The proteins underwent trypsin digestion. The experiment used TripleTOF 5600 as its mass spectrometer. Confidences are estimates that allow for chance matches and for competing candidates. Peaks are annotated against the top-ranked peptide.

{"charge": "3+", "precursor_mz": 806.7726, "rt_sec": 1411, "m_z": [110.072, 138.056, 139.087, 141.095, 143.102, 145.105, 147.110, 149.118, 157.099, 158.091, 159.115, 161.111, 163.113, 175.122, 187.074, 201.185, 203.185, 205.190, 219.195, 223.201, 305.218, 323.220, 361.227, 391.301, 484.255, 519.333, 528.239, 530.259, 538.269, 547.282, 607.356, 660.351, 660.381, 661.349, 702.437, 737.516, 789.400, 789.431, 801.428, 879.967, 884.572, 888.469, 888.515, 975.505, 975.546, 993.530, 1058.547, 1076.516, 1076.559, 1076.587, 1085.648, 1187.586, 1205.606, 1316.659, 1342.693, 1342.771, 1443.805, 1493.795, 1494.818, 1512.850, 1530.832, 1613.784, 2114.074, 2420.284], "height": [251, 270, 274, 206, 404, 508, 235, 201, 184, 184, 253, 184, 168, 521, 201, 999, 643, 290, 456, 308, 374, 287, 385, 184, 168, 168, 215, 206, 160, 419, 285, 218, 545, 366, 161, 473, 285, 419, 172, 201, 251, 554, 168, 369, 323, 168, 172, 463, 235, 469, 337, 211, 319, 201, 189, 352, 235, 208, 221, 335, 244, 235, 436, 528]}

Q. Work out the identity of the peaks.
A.
m/z 175.12: y1 +R
m/z 547.28: y5
m/z 789.40: y7 +EI
m/z 888.47: y8 +V
m/z 975.51: y9 +S
m/z 1076.56: y10 +T
m/z 1205.61: y11 +E
m/z 737.52: b1 +(+304.21)-K(+304.21)
m/z 884.57: b2 +F
m/z 1085.65: b4 +SN
m/z 607.36: b5(2+) +Q
m/z 1342.77: b6 +E
m/z 1443.81: b7 +T
m/z 1530.83: b8 +S
m/z 879.97: b10(2+) +VE
m/z 158.09: y1-17
m/z 530.26: y5-17
m/z 1058.55: y10-18
m/z 1187.59: y11-18
m/z 1316.66: y12-17
m/z 1512.85: b8-18

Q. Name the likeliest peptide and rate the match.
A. (+304.21)-K(+304.21)FSNQETSVEIGESVR
Est. probability: 0.99
Close rivals: none close

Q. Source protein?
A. ribose-phosphate diphosphokinase (PRPS2, A0ABI7VWH9), residues 34 to 49.

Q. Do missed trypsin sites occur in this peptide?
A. Cleavage did not occur after K1; the total is 1.

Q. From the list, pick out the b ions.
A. b1, b2, b4, b5, b6, b7, b8 and b10.